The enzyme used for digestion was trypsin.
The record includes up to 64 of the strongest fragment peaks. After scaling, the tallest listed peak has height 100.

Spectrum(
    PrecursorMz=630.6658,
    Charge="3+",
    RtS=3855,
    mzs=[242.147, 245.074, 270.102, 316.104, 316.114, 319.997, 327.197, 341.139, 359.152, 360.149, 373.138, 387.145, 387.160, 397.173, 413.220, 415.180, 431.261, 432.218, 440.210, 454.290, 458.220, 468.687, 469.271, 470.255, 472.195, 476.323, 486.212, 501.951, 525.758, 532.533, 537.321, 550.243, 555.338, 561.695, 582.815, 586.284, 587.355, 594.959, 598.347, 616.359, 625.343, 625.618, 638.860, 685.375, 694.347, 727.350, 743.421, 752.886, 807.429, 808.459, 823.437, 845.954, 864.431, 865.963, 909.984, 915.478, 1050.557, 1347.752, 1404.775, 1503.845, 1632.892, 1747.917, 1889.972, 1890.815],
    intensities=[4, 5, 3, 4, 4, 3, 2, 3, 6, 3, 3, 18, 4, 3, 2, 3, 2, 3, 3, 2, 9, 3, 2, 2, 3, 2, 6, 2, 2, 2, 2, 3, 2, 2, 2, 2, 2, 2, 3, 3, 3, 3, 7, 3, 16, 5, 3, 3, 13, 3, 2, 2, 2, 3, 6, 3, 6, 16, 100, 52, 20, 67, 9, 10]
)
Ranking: {"AADEVGALIDKIYVQER": 0.99}
Theoretical neutral mass: 1888.9894 Da
Precursor error: -7.3 ppm
Matched intensity: 77%
Order not fixed by the main ion series: D10-K11, Y13-V14, Q15-R17
Ions assigned: GAL internal = 242.147, DE internal = 245.074, ADE internal = 316.114, a4 = 359.152, b4 = 387.145, ADEV internal = 415.180, y3 = 432.218, a5 = 458.220, b5 = 486.212, y10^2 = 638.860, y5 = 694.347, b8 = 727.350, y13-H2O^2 = 743.421, y6 = 807.429, y15-NH3^2 = 865.963, y16^2 = 909.984, y8 = 1050.557, y11 = 1347.752, y12 = 1404.775, y13 = 1503.845, y14 = 1632.892, y15 = 1747.917, p = 1889.972